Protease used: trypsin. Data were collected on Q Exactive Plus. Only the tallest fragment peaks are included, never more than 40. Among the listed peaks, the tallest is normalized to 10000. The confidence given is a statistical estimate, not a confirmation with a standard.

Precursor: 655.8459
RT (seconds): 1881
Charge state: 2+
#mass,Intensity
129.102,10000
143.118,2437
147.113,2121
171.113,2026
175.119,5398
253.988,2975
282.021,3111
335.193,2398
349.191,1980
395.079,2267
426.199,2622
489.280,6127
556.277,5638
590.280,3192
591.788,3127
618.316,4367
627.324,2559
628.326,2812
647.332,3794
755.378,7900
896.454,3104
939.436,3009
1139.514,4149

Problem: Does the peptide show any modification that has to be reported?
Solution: None.

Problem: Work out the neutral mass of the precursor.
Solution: 1309.677 Da [(m/z − 1.00728) × 2].

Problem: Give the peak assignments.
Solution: 175.119 [y1 +R]; 489.280 [y4 +SVQ]; 618.316 [y5 +E]; 755.378 [y6 +H]; 556.277 [y9^2 +DQL]; 591.788 [y10^2 +A]; 426.199 [b4-NH3]; 647.332 [prec-NH3^2]

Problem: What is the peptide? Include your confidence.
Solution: KADQLHESVQR
Assignment confidence: 99%

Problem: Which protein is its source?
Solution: Myosin-17 (XI-K, F4K5J1), residues 1023 to 1033 (other genes whose proteins hold it: 6).

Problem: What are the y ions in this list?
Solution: y1, y4, y5, y6, y9 and y10.